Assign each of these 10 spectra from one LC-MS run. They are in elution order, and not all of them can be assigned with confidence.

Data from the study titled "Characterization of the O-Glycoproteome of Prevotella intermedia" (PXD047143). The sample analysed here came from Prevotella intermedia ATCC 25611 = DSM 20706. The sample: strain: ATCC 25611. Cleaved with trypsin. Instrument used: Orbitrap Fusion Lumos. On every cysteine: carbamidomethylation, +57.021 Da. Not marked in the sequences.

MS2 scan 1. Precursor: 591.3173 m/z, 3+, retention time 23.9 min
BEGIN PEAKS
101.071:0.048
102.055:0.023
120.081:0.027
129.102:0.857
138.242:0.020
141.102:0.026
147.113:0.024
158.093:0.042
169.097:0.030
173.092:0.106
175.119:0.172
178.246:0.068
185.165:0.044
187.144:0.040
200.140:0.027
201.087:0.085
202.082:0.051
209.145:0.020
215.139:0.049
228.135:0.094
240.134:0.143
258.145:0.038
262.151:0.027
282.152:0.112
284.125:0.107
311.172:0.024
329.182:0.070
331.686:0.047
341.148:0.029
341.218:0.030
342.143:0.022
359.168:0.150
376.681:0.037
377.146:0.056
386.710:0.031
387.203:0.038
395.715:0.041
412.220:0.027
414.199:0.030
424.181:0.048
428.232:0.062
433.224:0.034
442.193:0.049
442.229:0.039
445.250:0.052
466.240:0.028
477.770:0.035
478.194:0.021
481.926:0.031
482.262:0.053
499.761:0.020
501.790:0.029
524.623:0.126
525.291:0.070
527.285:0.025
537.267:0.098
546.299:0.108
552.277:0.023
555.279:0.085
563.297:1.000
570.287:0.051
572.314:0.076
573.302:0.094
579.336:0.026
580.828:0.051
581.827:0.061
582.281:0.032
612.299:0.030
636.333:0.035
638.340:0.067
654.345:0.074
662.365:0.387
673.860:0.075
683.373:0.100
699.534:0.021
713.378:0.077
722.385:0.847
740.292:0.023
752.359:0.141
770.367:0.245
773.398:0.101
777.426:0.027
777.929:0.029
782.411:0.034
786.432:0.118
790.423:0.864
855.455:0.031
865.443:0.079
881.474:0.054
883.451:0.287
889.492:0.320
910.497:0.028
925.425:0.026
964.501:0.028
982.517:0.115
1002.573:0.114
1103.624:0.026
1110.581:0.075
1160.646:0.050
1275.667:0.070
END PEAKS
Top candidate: AEKPADGTLVQVPM[+31.9898]KR
Assignment confidence: 0.90
Order not fixed by the main ion series: A1-E2, M14-K15
Ion assignments:
175.119	y1
466.240	y3
563.297	y4
282.152	y4++
662.365	y5
331.686	y5++
790.423	y6
395.715	y6++
889.492	y7
445.250	y7++
1002.573	y8
501.790	y8++
1103.624	y9
1160.646	y10
580.828	y10++
1275.667	y11
638.340	y11++
673.860	y12++
722.385	y13++
481.926	y13+++
786.432	y14++
524.623	y14+++
201.087	b2
329.182	b3
612.299	b6
770.367	b8
883.451	b9
442.229	b9++
982.517	b10
1110.581	b11
158.093	y1-NH3
773.398	y6-NH3
387.203	y6-NH3++
572.314	y10-NH3++
713.378	y13-H2O++
777.426	y14-H2O++
311.172	b3-H2O
240.134	b5-H2O++
752.359	b8-H2O
376.681	b8-H2O++
865.443	b9-H2O
433.224	b9-H2O++
964.501	b10-H2O
173.092	a2
855.455	a9
141.102	internal PA-CO
169.097	internal PA
187.144	internal TL-CO
200.140	internal VQ-CO
215.139	internal TL
228.135	internal VQ
258.145	internal EK
284.125	internal PAD
341.148	internal PADG
341.218	internal LVQ
412.220	internal KPAD
442.193	internal PADGT
555.279	internal PADGTL
101.071	immonium Q
102.055	immonium E
482.262	y13+++ isotope
777.929	y14-H2O++ isotope

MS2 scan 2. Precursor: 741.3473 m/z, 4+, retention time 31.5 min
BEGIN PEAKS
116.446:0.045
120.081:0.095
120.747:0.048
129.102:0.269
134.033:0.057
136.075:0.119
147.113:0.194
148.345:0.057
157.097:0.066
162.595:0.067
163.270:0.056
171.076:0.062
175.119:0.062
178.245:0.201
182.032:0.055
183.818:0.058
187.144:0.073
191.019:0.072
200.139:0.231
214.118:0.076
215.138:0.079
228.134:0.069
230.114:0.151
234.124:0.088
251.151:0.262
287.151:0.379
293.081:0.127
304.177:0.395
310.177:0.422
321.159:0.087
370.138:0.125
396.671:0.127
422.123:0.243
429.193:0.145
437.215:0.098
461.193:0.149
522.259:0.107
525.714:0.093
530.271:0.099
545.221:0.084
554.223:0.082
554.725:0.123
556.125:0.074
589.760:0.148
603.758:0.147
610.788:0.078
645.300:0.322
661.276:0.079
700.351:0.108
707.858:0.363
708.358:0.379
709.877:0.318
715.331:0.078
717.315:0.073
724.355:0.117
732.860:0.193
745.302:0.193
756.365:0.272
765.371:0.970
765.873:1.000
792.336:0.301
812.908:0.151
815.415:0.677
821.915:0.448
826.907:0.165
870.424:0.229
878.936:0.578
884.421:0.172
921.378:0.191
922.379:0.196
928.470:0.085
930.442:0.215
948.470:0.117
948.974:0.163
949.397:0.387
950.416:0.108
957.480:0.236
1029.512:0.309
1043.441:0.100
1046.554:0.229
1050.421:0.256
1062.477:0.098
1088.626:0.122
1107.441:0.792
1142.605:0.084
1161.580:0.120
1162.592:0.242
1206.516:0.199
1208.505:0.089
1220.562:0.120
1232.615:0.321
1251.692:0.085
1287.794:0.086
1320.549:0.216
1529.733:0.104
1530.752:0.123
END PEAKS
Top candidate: FRPEDM[+15.9949]EEGVNIN[+0.9840]GNTIVDHRPDYK
Assignment confidence: 0.95
Order not fixed by the main ion series: F1-R2, P3-E4, G14-T16, H20-R21, P22-D23
Ion assignments:
147.113	y1
310.177	y2
522.259	y4
815.415	y6
930.442	y7
1029.512	y8
1142.605	y9
707.858	y12++
1529.733	y13
765.371	y13++
821.915	y14++
878.936	y15++
928.470	y16++
724.355	y19+++
304.177	b2
530.271	b4
645.300	b5
792.336	b6
396.671	b6++
921.378	b7
461.193	b7++
1050.421	b8
525.714	b8++
1107.441	b9
554.223	b9++
1206.516	b10
603.758	b10++
1320.549	b11
717.315	b12++
129.102	y1-H2O
756.365	y13-H2O++
812.908	y14-H2O++
870.424	y15-NH3++
948.470	y17-NH3++
287.151	b2-NH3
1043.441	b9-CH4SO
545.221	b9-H2O++
157.097	internal GV
187.144	internal TI-CO
200.139	internal NI-CO
214.118	internal VN
215.138	internal TI
228.134	internal NI
120.081	immonium F
136.075	immonium Y
708.358	y12++ isotope
765.873	y13++ isotope
922.379	b7 isotope
948.974	y17-NH3++ isotope

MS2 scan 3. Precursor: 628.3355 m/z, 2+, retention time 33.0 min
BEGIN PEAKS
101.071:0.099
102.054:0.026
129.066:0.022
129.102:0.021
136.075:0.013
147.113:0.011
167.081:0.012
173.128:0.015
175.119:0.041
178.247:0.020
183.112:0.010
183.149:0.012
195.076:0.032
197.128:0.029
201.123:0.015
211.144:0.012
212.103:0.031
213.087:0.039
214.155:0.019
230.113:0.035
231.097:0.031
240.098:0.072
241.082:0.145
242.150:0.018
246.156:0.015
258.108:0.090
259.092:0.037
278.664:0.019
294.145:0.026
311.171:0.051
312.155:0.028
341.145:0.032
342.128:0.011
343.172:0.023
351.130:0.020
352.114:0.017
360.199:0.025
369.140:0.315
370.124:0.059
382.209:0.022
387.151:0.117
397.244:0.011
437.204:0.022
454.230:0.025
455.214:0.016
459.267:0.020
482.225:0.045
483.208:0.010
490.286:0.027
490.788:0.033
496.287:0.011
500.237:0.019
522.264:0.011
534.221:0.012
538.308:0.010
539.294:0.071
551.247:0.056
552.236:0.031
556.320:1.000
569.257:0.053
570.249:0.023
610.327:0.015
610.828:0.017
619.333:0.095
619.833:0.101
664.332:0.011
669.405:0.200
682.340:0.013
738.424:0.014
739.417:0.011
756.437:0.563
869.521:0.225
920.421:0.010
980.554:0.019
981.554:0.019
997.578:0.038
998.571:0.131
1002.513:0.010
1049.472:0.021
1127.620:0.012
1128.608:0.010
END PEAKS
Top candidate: QEQ[+0.9840]LSIPVNAR
Assignment confidence: 0.50
Lower-ranked matches: QEQ[+0.9840]ISIPVNAR, 0.50
Leucine and isoleucine cannot be told apart here.
Ion assignments, assuming the first:
175.119	y1
246.156	y2
360.199	y3
459.267	y4
556.320	y5
278.664	y5++
669.405	y6
756.437	y7
869.521	y8
998.571	y9
258.108	b2
387.151	b3
500.237	b4
343.172	y3-NH3
539.294	y5-NH3
738.424	y7-H2O
980.554	y9-H2O
240.098	b2-H2O
241.082	b2-NH3
369.140	b3-H2O
370.124	b3-NH3
482.225	b4-H2O
483.208	b4-NH3
569.257	b5-H2O
682.340	b6-H2O
101.071	a1
230.113	a2
619.333	p-H2O++
173.128	internal LS-CO
183.112	internal LS-H2O
183.149	internal IP-CO
197.128	internal PV
201.123	internal LS
211.144	internal IP
231.097	internal EQ[+0.9840]-CO
259.092	internal EQ[+0.9840]
311.171	internal PVN
382.209	internal PVNA
397.244	internal SIPV
102.054	immonium E
619.833	p-H2O++ isotope
981.554	y9-H2O isotope

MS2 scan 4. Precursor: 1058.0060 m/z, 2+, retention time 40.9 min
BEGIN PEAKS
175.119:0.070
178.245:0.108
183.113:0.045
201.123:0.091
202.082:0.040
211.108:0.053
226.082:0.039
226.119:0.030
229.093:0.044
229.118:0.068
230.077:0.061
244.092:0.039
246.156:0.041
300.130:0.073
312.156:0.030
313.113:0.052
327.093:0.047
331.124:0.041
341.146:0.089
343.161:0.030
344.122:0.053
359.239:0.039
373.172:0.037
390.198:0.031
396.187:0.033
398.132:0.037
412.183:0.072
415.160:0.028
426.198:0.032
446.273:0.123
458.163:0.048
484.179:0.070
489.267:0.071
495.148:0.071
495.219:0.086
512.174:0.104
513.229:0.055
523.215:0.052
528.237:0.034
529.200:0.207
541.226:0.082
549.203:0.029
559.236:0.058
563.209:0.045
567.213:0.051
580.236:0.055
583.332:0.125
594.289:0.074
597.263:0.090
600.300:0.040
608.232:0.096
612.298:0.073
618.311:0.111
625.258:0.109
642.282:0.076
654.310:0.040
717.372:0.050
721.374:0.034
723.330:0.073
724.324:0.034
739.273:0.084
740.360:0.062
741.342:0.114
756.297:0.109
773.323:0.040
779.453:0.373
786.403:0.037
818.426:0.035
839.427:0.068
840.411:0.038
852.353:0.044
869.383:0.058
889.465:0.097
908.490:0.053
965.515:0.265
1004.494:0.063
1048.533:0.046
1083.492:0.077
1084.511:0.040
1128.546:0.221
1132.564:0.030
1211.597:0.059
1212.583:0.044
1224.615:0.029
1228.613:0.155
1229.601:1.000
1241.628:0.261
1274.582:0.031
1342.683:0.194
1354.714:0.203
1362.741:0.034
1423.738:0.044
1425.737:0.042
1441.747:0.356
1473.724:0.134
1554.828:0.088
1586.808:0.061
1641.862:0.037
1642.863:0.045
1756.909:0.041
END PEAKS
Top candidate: NDNNALMIPQDATVQ[+0.9840]VQDK
Assignment confidence: 0.99
Order not fixed by the main ion series: N1-D2, P9-Q10, Q17-K19
Ion assignments:
390.198	y3
489.267	y4
618.311	y5
717.372	y6
818.426	y7
889.465	y8
1004.494	y9
1229.601	y11
1342.683	y12
1473.724	y13
1586.808	y14
230.077	b2
344.122	b3
458.163	b4
529.200	b5
642.282	b6
773.323	b7
373.172	y3-NH3
600.300	y5-H2O
1211.597	y11-H2O
1212.583	y11-NH3
327.093	b3-NH3
512.174	b5-NH3
625.258	b6-NH3
756.297	b7-NH3
869.383	b8-NH3
202.082	a2
300.130	internal NNA
341.146	internal PQD
343.161	internal VQD
412.183	internal PQDA
415.160	internal DNNA
513.229	internal PQDAT
612.298	internal PQDATV

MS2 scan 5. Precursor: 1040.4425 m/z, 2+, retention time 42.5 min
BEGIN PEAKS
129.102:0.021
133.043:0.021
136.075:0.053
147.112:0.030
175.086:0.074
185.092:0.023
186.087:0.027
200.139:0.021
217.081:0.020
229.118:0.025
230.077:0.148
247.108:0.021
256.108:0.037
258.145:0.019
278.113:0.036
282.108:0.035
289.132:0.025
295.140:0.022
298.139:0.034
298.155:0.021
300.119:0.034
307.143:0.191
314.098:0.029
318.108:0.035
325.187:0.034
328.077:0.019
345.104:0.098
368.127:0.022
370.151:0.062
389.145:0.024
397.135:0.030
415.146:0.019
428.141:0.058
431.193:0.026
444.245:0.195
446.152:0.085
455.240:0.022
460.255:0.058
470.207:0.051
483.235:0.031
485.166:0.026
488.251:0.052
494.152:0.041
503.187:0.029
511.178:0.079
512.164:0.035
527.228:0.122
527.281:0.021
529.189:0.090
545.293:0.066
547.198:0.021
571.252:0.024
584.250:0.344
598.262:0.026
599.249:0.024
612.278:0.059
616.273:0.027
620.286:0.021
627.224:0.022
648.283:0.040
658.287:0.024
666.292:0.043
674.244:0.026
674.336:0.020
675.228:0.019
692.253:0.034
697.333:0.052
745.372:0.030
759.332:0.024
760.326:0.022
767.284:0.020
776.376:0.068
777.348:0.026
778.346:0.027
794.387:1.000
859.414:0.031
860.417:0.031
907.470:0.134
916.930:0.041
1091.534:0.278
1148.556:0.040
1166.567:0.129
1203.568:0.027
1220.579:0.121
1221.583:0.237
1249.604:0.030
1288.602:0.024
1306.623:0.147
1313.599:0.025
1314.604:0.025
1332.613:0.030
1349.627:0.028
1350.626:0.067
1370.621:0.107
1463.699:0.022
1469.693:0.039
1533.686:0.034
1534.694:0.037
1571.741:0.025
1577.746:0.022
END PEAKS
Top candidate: NDDTTYGM[+15.9949]GW[+15.9949]LPLGGYCK
Assignment confidence: 0.75
Ion assignments:
147.112	y1
307.143	y2
470.207	y3
527.228	y4
584.250	y5
697.333	y6
794.387	y7
907.470	y8
1166.567	y10
1313.599	y11
1370.621	y12
1533.686	y13
230.077	b2
345.104	b3
446.152	b4
547.198	b5
767.284	b7
129.102	y1-H2O
289.132	y2-H2O
1249.604	y11-CH4SO
1306.623	y12-CH4SO
1469.693	y13-CH4SO
328.077	b3-NH3
428.141	b4-H2O
529.189	b5-H2O
692.253	b6-H2O
217.081	internal DT
278.113	internal GGY
325.187	internal PLGG
368.127	internal YGM[+15.9949]
488.251	internal PLGGY
648.283	internal PLGGYC
133.043	immonium C(cam)
136.075	immonium Y
1314.604	y11 isotope
1534.694	y13 isotope

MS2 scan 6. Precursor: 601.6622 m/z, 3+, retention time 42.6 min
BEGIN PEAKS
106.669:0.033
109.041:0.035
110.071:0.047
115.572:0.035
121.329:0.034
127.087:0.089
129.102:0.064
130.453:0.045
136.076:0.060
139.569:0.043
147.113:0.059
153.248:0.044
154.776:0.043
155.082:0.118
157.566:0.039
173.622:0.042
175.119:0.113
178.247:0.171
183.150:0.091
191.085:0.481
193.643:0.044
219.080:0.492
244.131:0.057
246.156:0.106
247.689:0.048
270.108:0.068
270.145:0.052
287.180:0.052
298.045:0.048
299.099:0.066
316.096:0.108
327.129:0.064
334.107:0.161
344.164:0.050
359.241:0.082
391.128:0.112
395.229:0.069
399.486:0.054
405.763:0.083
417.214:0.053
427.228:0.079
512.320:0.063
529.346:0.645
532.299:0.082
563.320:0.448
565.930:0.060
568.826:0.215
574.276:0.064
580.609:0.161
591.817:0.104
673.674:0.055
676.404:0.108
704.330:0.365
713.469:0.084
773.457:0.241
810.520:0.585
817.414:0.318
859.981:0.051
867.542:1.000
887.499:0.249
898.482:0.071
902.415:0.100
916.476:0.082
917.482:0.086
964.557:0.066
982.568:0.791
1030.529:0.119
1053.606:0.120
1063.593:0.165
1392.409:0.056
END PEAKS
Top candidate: KDPVTM[+31.9898]LVNPLPATFK
Assignment confidence: 0.85
Order not fixed by the main ion series: K1-D2, P3-M6, P12-A13, T14-F15
Ion assignments:
147.113	y1
395.229	y3
563.320	y5
676.404	y6
773.457	y7
887.499	y8
244.131	b2
704.330	b6
817.414	b7
916.476	b8
1030.529	b9
129.102	y1-H2O
270.145	internal PAT
417.214	internal PATF
917.482	b8 isotope

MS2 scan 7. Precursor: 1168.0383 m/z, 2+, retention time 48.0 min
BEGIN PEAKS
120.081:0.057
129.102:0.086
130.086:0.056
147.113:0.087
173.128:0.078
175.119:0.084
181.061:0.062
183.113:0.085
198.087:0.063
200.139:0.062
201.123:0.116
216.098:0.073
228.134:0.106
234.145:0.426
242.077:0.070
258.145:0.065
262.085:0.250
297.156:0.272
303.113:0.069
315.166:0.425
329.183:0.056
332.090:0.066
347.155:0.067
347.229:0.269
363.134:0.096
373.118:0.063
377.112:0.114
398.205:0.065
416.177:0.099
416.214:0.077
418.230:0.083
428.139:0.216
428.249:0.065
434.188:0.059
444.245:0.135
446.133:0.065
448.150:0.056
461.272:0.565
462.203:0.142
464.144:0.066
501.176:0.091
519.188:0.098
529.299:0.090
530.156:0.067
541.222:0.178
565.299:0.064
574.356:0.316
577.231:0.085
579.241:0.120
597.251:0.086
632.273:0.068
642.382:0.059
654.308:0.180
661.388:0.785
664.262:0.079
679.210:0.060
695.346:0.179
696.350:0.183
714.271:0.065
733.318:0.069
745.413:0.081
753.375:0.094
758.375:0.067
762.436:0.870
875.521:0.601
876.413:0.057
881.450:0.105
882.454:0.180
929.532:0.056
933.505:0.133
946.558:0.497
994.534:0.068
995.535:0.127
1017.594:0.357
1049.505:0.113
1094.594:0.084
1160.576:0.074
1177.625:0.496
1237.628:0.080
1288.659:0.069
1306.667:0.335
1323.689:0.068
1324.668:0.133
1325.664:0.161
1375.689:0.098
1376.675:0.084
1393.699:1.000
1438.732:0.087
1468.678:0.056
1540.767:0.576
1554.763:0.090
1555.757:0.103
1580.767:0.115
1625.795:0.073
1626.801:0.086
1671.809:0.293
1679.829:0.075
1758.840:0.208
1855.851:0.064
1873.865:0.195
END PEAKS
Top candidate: VTNM[+15.9949]N[+0.9840]SMFSECAALTSLNLSK
Assignment confidence: 0.99
Order not fixed by the main ion series: V1-T2
Ion assignments:
147.113	y1
234.145	y2
347.229	y3
461.272	y4
574.356	y5
661.388	y6
762.436	y7
875.521	y8
946.558	y9
1017.594	y10
1177.625	y11
1306.667	y12
1393.699	y13
1540.767	y14
1671.809	y15
1758.840	y16
1873.865	y17
201.123	b2
315.166	b3
462.203	b4
577.231	b5
664.262	b6
129.102	y1-H2O
130.086	y1-NH3
444.245	y4-NH3
745.413	y7-NH3
929.532	y9-NH3
1288.659	y12-H2O
1375.689	y13-H2O
1376.675	y13-NH3
1855.851	y17-H2O
183.113	b2-H2O
297.156	b3-H2O
398.205	b4-CH4SO
173.128	a2
198.087	internal TN-H2O
200.139	internal LN-CO
216.098	internal TN
228.134	internal LN
262.085	internal NM[+15.9949]
303.113	internal CAA
363.134	internal TNM[+15.9949]
377.112	internal NM[+15.9949]N[+0.9840]
416.214	internal TSLN
428.249	internal SLNL
448.150	internal SECA
464.144	internal NM[+15.9949]N[+0.9840]S
120.081	immonium F

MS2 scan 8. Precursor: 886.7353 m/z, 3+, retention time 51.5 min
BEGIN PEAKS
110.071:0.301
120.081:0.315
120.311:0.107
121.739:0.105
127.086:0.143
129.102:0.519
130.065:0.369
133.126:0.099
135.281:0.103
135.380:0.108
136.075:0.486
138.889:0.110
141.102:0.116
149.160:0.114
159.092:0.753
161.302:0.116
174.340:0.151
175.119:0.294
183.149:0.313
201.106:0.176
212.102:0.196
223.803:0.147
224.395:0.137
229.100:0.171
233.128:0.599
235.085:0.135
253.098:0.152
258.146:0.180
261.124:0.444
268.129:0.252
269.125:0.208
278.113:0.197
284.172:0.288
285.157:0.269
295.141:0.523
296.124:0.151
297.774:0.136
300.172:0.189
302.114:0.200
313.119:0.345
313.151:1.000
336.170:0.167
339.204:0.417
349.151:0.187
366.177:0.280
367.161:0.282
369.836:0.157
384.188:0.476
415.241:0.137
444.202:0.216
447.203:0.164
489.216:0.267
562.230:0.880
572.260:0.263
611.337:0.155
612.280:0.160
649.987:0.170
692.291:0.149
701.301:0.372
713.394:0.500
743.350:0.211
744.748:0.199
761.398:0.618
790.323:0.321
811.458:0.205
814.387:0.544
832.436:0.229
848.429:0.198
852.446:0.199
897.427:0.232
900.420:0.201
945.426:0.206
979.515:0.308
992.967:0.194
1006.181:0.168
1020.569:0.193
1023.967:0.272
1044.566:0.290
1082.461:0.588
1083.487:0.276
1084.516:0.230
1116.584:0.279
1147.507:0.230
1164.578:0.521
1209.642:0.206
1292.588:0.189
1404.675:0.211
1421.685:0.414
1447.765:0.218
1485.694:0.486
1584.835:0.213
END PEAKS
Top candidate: [+26.0157]-QGTAPMPYWDPLQW[+15.9949]MIEQCHK
Assignment confidence: 0.80
Lower-ranked matches: [+26.0157]-QGTAPMPYWDPLQWM[+15.9949]IEQCHK, 0.10
The peaks do not settle the modification site.
Ion assignments, assuming the first:
284.172	y2
444.202	y3
572.260	y4
701.301	y5
814.387	y6
945.426	y7
1147.507	y8
1485.694	y11
743.350	y11++
1023.967	y15++
212.102	b2
313.151	b3
384.188	b4
612.280	b6
129.102	y1-H2O
295.141	b3-H2O
296.124	b3-NH3
366.177	b4-H2O
367.161	b4-NH3
127.086	a1
285.157	a3
339.204	internal PLQ
447.203	internal PYW
489.216	internal PMPY
562.230	internal PYWD
790.323	internal PMPYWD
110.071	immonium H
136.075	immonium Y
159.092	immonium W

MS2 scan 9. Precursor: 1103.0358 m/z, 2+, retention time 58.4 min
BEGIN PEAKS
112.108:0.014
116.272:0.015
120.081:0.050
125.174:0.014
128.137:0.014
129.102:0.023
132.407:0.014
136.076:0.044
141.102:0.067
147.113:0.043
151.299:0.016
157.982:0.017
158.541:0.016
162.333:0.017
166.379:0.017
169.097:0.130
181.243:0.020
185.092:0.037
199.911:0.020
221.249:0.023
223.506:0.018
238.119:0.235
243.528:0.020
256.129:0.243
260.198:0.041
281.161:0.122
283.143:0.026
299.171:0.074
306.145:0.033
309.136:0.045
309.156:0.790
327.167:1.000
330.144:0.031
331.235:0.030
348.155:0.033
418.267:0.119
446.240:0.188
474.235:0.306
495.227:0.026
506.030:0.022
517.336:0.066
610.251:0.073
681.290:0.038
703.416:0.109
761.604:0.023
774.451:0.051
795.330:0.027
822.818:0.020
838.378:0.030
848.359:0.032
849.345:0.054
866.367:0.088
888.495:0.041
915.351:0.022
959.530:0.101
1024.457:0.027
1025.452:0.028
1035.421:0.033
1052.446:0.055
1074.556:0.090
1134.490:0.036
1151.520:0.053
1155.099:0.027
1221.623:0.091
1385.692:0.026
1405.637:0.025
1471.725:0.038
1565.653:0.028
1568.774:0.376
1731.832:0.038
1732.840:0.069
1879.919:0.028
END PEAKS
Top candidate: [+26.0157]-AASAFYPSYFDANAWVSAIK
Assignment confidence: 0.90
Order not fixed by the main ion series: A1-A2, S8-Y9
Ion assignments:
147.113	y1
260.198	y2
331.235	y3
418.267	y4
517.336	y5
703.416	y6
774.451	y7
888.495	y8
959.530	y9
1074.556	y10
1221.623	y11
1471.725	y13
1568.774	y14
1731.832	y15
169.097	b2
256.129	b3
327.167	b4
474.235	b5
129.102	y1-H2O
238.119	b3-H2O
309.156	b4-H2O
141.102	a2
299.171	a4
446.240	a5
185.092	internal PS
306.145	internal SAF
330.144	internal YPS-H2O
348.155	internal YPS
495.227	internal FYPS
610.251	internal PSYFD
681.290	internal PSYFDA
120.081	immonium F
136.076	immonium Y
1732.840	y15 isotope

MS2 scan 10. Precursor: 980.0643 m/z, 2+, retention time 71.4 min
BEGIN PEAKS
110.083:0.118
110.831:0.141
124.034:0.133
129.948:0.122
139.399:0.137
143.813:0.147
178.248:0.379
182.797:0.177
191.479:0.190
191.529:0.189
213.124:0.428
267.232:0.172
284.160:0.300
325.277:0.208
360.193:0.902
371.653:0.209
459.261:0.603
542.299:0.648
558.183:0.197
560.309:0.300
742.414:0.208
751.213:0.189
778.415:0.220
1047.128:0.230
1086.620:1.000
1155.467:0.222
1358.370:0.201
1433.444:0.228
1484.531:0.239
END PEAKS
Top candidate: [+42.0106]-IGFVTVTLPVSPIIAFDK
Assignment confidence: 0.40
Ion assignments:
1086.620	y10
213.124	b2
360.193	b3
459.261	b4
560.309	b5
542.299	b5-H2O
742.414	b7-H2O
284.160	internal PVS